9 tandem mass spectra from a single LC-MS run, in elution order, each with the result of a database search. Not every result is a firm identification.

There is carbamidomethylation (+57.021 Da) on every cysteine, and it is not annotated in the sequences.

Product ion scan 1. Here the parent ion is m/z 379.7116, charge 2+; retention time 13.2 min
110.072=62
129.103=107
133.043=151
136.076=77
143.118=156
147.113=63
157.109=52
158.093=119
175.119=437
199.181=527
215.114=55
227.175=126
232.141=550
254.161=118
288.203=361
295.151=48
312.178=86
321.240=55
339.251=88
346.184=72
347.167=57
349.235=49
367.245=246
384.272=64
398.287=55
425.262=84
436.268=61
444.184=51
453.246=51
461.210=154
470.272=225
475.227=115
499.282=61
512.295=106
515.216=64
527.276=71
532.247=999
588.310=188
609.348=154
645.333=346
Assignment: LLANDGR (0.99)
Calculated mass: 757.4083 Da
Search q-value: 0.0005
Peaks accounted for: 175.12 = y1; 232.14 = y2; 347.17 = y3; 461.21 = y4; 532.25 = y5; 645.33 = y6; 227.18 = b2; 157.11 = y1-H2O; 158.09 = y1-NH3; 215.11 = y2-NH3; 444.18 = y4-NH3; 515.22 = y5-NH3; 199.18 = a2
Another precursor seems to contribute: RPICPSLHR (3+), giving 254.16 = b2; 312.18 = y2; 367.25 = b3; 425.26 = y3; 512.30 = y4; 527.28 = b4; 609.35 = y5

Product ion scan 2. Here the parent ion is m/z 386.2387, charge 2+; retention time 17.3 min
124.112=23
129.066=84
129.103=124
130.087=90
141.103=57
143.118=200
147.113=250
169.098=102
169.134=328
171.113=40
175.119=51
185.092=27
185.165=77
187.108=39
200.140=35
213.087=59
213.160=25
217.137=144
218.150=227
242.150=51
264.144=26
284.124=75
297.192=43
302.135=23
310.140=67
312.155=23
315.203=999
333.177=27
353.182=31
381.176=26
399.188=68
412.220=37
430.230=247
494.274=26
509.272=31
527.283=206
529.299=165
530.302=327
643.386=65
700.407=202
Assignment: QQLAAIK (0.60)
Peaks accounted for: 147.11 = y1; 129.10 = y1-H2O; 130.09 = y1-NH3; 353.18 = b3-NH3; 494.27 = b5-H2O
Another precursor seems to contribute: AGIVDPAK (2+), giving 129.07 = b2; 218.15 = y2; 242.15 = b3; 315.20 = y3; 430.23 = y4; 529.30 = y5

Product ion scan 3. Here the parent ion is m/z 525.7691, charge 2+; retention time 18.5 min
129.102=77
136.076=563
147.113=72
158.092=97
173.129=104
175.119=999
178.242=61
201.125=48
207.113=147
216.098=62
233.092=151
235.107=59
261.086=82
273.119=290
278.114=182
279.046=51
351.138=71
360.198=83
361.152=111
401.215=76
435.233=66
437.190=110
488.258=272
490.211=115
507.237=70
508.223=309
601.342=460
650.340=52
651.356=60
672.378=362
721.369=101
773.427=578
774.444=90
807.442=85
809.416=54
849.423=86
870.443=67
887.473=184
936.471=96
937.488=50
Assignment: YNTALQNAR (0.99)
Calculated mass: 1049.5254 Da
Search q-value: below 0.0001
Peaks accounted for: 175.12 = y1; 360.20 = y3; 488.26 = y4; 601.34 = y5; 672.38 = y6; 773.43 = y7; 887.47 = y8; 278.11 = b2; 158.09 = y1-NH3; 870.44 = y8-NH3; 435.23 = y8-H2O++; 261.09 = b2-NH3; 361.15 = b3-H2O; 216.10 = internal NT; 136.08 = imm. Y

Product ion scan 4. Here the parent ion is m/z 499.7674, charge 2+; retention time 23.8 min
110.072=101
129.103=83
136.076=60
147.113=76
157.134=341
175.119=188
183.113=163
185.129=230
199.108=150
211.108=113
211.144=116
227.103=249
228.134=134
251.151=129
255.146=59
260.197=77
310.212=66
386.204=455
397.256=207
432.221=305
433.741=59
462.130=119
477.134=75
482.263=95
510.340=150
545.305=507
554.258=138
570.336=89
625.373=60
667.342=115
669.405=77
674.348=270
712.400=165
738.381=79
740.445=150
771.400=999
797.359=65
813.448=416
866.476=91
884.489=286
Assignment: LNPEIGAER (0.99)
Calculated mass: 997.5193 Da
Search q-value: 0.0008
Peaks accounted for: 175.12 = y1; 432.22 = y4; 545.31 = y5; 674.35 = y6; 771.40 = y7; 386.20 = y7++; 228.13 = b2; 211.11 = b2-NH3; 199.11 = internal PE-CO; 227.10 = internal PE

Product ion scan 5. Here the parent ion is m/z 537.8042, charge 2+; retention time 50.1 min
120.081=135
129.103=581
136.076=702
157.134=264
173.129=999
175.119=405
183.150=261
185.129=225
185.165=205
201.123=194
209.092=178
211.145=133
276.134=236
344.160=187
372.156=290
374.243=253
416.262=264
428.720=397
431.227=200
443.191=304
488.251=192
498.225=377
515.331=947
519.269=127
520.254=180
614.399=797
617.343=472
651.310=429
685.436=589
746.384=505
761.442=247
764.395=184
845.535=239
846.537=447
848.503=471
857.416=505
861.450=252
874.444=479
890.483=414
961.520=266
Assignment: EPYAVVQLR (0.90)
Calculated mass: 1073.5869 Da
Peaks accounted for: 175.12 = y1; 416.26 = y3; 515.33 = y4; 614.40 = y5; 685.44 = y6; 848.50 = y7; 209.09 = b2-H2O; 372.16 = b3-H2O; 443.19 = b4-H2O; 431.23 = internal PYAV; 136.08 = imm. Y
Another precursor seems to contribute: SLQEGWGGIK (2+), giving 201.12 = b2; 374.24 = y4; 617.34 = y6; 746.38 = y7; 874.44 = y8

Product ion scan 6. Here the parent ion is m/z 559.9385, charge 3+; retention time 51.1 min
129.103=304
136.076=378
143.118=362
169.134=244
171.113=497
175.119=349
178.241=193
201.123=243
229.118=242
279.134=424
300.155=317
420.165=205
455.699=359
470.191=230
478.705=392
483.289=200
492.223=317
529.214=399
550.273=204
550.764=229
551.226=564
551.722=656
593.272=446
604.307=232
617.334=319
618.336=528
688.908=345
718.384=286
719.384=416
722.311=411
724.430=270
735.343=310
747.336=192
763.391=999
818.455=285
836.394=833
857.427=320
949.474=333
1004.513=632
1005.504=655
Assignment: LKELEDEVETGMER (0.90)
Calculated mass: 1676.7927 Da
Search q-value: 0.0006
Peaks accounted for: 175.12 = y1; 492.22 = y4; 593.27 = y5; 722.31 = y6; 857.43 = b7
Another precursor seems to contribute: GIITMNVTDR (2+), giving 171.11 = b2; 604.31 = y5; 735.34 = y6; 836.39 = y7; 949.47 = y8

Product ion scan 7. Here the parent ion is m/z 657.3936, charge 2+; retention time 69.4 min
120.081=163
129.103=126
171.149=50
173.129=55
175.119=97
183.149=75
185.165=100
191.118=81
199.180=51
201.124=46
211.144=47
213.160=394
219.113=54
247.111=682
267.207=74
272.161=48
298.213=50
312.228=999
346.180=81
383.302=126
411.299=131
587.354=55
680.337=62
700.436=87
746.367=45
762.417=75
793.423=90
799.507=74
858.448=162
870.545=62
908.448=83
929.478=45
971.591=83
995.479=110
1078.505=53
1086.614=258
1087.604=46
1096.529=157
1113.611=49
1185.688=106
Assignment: KVDTAVLGEILR (0.99)
Calculated mass: 1312.7715 Da
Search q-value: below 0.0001
Peaks accounted for: 175.12 = y1; 587.35 = y5; 700.44 = y6; 799.51 = y7; 870.55 = y8; 971.59 = y9; 1086.61 = y10; 1185.69 = y11; 211.14 = b2-NH3
Another precursor seems to contribute: FATSDLNDLYR (2+), giving 219.11 = b2; 680.34 = y5; 793.42 = y6; 908.45 = y7; 995.48 = y8; 1096.53 = y9

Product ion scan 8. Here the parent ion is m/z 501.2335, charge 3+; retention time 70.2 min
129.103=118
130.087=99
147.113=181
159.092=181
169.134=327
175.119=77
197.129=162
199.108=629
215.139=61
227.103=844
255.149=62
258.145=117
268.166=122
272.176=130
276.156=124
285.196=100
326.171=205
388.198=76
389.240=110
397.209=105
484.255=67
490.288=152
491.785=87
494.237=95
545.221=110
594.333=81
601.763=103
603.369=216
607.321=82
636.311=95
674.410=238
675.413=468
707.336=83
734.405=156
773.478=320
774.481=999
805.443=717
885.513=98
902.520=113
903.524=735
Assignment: WILGGECGHMWR (0.90)
Calculated mass: 1500.6755 Da
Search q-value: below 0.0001
Peaks accounted for: 175.12 = y1; 545.22 = y9++; 601.76 = y10++; 272.18 = a2; 159.09 = imm. W

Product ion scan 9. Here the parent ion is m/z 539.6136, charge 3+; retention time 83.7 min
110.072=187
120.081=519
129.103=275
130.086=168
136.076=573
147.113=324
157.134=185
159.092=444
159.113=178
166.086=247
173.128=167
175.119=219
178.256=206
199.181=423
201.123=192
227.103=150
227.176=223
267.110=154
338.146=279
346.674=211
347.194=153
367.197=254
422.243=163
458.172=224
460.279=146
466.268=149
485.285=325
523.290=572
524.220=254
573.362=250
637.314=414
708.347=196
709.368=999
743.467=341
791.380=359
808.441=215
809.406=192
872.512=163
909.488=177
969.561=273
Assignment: EHAWIATVWGVGYK (0.98)
Calculated mass: 1615.8147 Da
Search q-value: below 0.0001
Peaks accounted for: 147.11 = y1; 367.20 = y3; 466.27 = y4; 523.29 = y5; 709.37 = y6; 808.44 = y7; 909.49 = y8; 267.11 = b2; 338.15 = b3; 524.22 = b4; 637.31 = b5; 708.35 = b6; 809.41 = b7; 129.10 = y1-H2O; 130.09 = y1-NH3; 346.67 = y6-NH3++; 791.38 = b7-H2O; 173.13 = internal TV-CO; 201.12 = internal TV; 110.07 = imm. H; 136.08 = imm. Y; 159.09 = imm. W

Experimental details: Source species: Moorella thermoacetica ATCC 39073. Protease for the digest: trypsin. Instrument: Orbitrap Fusion Lumos (fragmentation by HCD).